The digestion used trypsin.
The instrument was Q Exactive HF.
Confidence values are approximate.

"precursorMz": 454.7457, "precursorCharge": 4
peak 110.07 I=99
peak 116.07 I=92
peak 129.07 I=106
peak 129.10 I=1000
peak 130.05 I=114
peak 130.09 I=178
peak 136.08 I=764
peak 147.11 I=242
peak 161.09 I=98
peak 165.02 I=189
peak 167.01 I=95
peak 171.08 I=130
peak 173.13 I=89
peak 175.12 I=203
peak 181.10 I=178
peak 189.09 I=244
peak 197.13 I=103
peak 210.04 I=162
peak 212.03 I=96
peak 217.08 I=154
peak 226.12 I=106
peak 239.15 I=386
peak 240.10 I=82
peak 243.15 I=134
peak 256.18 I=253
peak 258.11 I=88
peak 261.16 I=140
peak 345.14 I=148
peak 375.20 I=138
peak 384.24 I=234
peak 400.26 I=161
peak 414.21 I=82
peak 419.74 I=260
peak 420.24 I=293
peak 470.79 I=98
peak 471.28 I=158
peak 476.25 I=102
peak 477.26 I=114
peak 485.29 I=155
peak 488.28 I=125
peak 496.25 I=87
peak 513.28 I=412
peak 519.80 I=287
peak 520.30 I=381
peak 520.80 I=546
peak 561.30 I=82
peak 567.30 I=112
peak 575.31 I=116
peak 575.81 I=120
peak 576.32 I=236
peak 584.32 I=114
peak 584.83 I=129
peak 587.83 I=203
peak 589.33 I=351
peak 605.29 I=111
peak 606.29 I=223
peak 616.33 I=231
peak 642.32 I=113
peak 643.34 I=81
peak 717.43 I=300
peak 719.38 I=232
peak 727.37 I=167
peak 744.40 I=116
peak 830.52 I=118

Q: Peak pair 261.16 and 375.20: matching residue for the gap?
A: The two peaks differ by 114.04; this matches asparagine (N), residue mass 114.04.

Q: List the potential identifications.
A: VRQEESEQIKTLNNK
Estimated confidence: confident
Also possible: none

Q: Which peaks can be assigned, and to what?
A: 129.10 = y1-H2O | 130.09 = y1-NH3 | 147.11 = y1 | 239.15 = b2-NH3 | 243.15 = y2-H2O | 256.18 = b2 | 261.16 = y2 | 345.14 = int. SEQ | 375.20 = y3 | 384.24 = b3 | 414.21 = int. RQE | 470.79 = y8-H2O^2 | 471.28 = y8-NH3^2 | 485.29 = a4 | 488.28 = y4 | 496.25 = b4-NH3 | 513.28 = b4 | 587.83 = y10^2 | 589.33 = y5 | 642.32 = b5 | 717.43 = y6 | 830.52 = y7

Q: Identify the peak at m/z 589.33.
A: Ion: y5. m/z: 589.33. Corresponds to the last 5 residues (TLNNK), charge 1+.